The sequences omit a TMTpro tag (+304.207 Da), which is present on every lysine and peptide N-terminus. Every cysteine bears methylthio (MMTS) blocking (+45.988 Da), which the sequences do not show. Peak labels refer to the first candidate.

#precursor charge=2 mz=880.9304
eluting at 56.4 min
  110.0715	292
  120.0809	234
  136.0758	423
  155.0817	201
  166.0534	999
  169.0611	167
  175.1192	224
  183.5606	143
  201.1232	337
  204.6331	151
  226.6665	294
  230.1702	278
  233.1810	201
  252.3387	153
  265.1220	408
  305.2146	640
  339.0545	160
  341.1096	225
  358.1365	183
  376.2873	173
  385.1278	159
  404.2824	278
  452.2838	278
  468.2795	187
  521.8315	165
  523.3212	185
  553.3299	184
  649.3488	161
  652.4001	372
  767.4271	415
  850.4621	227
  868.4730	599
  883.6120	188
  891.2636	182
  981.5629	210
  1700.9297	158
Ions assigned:
y1: 166.0534
cleaved tag: 305.2146
b5: 868.4730
b4: 767.4271
y2: 265.1220
b3: 652.4001
y2-CH4SO: 201.1232
b1: 452.2838
imm F: 120.0809
b5-H2O: 850.4621
b6: 981.5629
b2: 553.3299
internal GQGD: 358.1365
Interpretation: FTVDTISAGQGDVM[Oxidation] (confidence 99%)
Modified residues: oxidation on M14 | Precursor mass error: -9.1 ppm | Bond coverage: 8 of 13 | Source protein: Filamin-B (FLNB, O75369) | Species: Homo sapiens | Order not fixed by the main ion series: S7-D12

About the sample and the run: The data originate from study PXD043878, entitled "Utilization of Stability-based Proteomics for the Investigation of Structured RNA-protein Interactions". Origin (species): Homo sapiens. The sample: strain: LNCaP; material: nuclear lysate. Digestion protease: trypsin. Measured on Orbitrap Exploris 480 (HCD).